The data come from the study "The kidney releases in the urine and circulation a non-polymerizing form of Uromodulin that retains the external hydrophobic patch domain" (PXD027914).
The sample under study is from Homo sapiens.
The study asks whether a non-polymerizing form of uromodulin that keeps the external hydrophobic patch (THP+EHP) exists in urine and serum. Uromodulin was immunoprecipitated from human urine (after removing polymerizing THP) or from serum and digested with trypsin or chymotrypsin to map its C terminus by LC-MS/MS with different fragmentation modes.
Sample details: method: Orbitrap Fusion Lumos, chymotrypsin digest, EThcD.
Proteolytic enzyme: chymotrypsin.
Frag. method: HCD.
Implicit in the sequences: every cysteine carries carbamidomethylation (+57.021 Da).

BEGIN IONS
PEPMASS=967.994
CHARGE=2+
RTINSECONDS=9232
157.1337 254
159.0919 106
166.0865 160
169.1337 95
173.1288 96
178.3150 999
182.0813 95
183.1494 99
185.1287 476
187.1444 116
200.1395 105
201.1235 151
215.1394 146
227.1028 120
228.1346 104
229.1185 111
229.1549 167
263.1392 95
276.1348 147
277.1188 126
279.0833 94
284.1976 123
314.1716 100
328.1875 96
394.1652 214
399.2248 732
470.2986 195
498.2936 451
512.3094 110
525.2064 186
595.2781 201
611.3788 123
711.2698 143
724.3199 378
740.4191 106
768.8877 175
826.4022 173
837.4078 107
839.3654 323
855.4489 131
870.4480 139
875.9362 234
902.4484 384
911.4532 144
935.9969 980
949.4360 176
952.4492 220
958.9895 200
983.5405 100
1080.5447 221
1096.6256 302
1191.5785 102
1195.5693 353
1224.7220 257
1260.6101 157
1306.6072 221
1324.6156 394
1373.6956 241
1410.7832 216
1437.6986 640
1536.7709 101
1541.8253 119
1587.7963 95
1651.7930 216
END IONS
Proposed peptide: ALVDVLEDKLKGEMM[+15.9949]DL
Estimated probability: 50%
Could also be: ALVDVIEDKLKGEMM[+15.9949]DL (50%)
Marked peaks for the first candidate: 157.1337 [a2], 185.1287 [b2], 229.1185 [y2-18], 279.0833 [int(MM[+15.9949])], 284.1976 [b3], 314.1716 [int(VDV)], 328.1875 [int(LVD)], 394.1652 [y3], 399.2248 [b4], 470.2986 [a5], 498.2936 [b5], 525.2064 [y4], 611.3788 [b6], 711.2698 [y6], 740.4191 [b7], 768.8877 [y13(2+)], 826.4022 [y14(2+)], 839.3654 [y7], 855.4489 [b8], 875.9362 [y15(2+)], 902.4484 [b16(2+)], 935.9969 [parent-64(2+)], 952.4492 [y8], 958.9895 [parent-18(2+)], 983.5405 [b9], 1080.5447 [y9], 1096.6256 [b10], 1195.5693 [y10], 1224.7220 [b11], 1260.6101 [y11-64], 1306.6072 [y11-18], 1324.6156 [y11], 1373.6956 [y12-64], 1410.7832 [b13], 1437.6986 [y12], 1536.7709 [y13], 1541.8253 [b14], 1587.7963 [y14-64], 1651.7930 [y14]